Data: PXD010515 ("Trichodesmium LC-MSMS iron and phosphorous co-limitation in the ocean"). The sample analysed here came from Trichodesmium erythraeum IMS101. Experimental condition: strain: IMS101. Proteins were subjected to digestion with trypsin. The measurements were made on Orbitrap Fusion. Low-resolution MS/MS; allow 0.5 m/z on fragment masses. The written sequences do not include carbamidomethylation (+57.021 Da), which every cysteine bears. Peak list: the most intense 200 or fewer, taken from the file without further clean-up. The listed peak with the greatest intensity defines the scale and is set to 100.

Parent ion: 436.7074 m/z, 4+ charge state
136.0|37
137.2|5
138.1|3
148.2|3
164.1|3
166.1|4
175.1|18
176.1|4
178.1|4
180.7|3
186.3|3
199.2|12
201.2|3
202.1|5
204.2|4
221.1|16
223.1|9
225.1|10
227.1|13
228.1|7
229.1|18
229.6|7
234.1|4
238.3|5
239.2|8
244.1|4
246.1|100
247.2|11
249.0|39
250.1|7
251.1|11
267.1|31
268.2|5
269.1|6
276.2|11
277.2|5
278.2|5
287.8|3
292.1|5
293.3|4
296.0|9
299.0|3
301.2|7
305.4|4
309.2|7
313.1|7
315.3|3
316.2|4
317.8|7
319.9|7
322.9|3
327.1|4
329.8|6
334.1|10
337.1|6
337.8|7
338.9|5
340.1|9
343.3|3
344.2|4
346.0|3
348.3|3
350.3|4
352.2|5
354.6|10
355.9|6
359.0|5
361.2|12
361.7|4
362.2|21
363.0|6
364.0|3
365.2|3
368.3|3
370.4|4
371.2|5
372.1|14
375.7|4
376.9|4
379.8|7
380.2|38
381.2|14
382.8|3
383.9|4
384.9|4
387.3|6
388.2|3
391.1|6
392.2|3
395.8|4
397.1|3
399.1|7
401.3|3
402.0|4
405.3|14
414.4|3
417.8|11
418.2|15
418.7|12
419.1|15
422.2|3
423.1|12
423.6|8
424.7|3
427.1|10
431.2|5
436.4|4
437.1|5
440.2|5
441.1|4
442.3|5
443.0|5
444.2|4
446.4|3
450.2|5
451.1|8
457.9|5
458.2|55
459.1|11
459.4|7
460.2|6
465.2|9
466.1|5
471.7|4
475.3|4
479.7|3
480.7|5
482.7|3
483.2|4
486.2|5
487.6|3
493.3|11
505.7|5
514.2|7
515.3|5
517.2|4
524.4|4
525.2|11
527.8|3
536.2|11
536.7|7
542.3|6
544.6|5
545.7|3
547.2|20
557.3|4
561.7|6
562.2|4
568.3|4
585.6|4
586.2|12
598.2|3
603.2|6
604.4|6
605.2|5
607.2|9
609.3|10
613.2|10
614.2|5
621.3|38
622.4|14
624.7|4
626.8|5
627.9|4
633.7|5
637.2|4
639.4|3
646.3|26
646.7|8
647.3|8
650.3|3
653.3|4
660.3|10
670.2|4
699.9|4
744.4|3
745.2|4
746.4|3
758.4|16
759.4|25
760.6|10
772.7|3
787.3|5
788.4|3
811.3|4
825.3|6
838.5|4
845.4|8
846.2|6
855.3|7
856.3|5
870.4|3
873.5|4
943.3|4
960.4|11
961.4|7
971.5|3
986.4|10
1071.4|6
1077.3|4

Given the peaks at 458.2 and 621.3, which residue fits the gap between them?
Subtraction gives 163.1, which matches the residue mass of tyrosine (Y) (163.1).

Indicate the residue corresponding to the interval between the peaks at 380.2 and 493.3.
Measured gap 113.1 versus residue mass 113.1: a match to leucine or isoleucine (L/I).

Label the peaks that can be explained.
mz,ion
175.1,y(1) +R
246.1,y(2) +A
361.2,y(3) +D
458.2,y(4) +P
621.3,y(5) +Y
758.4,y(6) +H
845.4,y(7) +S
423.1,y(7)++
960.4,y(8) +D
418.2,y(10)+++ +YQ
380.2,b(3) +IEH
493.3,b(4) +I
986.4,b(8)
229.1,y(2)-NH3
225.1,b(2)-H2O
362.2,b(3)-H2O
136.0,Imm-Y
363.0,b(3)-H2O isotope
459.1,y(4) isotope
622.4,y(5) isotope
961.4,y(8) isotope

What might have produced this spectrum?
IEHIYQDSHYPDAR
Conf.: very high, 99%
Runners-up: none close

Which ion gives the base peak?
For m/z 246.1, the assignment is y(2): the last 2 residues (AR), charge 1+.

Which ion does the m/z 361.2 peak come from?
The signal at m/z 361.2 is annotated y(3): the last 3 residues (DAR), charge 1+.